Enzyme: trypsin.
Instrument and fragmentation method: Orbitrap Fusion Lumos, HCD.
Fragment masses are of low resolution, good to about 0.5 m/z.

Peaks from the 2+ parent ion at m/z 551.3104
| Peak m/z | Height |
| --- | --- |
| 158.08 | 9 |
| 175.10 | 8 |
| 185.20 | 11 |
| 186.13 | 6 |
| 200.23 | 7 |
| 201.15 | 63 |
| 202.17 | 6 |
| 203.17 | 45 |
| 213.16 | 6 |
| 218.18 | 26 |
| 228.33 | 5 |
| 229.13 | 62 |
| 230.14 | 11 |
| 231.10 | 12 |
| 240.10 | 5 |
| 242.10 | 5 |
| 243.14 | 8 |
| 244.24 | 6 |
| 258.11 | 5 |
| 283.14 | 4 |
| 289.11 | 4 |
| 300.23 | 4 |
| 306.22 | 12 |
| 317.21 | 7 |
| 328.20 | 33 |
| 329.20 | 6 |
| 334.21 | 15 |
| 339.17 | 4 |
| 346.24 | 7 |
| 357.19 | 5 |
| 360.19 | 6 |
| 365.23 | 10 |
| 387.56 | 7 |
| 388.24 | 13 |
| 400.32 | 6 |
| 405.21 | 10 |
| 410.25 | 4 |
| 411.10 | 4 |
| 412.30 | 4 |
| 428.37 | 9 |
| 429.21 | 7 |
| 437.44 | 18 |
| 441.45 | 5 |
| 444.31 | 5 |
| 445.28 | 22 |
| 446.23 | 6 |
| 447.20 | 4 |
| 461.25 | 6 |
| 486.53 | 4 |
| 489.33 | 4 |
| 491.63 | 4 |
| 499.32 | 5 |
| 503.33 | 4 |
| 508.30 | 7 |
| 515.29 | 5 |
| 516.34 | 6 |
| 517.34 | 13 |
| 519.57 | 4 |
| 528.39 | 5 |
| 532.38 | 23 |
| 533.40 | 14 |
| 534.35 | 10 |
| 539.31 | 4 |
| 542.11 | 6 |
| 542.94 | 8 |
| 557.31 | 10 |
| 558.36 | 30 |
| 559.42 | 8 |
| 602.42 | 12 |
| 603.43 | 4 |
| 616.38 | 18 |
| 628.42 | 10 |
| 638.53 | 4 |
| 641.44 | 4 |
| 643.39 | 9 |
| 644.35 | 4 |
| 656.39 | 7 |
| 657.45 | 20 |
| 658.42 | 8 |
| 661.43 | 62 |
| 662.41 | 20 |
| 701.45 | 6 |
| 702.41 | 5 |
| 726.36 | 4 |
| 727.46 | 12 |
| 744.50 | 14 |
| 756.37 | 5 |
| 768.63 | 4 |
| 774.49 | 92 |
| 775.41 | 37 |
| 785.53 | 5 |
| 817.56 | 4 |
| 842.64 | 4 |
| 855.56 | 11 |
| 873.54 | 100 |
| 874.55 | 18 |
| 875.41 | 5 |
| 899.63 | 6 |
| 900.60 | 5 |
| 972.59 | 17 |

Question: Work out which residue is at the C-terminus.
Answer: Lysine, K.

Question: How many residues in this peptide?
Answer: 10 residues.

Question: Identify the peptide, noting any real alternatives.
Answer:
#1 DLVIEADKAK [confident]

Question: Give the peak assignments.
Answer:
- 201.15: a2
- 218.18: y2
- 229.13: b2
- 300.23: a3
- 328.20: b3
- 346.24: y3
- 437.44: y8²⁺
- 441.45: b4
- 444.31: y4-NH3
- 461.25: y4
- 515.29: y5-NH3
- 532.38: y5
- 641.44: b6
- 643.39: y6-H2O
- 661.43: y6
- 662.41: y6 M+1
- 756.37: b7
- 774.49: y7
- 775.41: y7 M+1
- 855.56: y8-H2O
- 873.54: y8
- 874.55: y8 M+1

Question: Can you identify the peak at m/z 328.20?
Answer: The identity of the m/z 328.20 peak is b3: the first 3 residues (DLV), charge 1+.

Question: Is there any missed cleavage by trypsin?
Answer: 1 (after K8).

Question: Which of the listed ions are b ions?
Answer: b2, b3, b4, b6 and b7.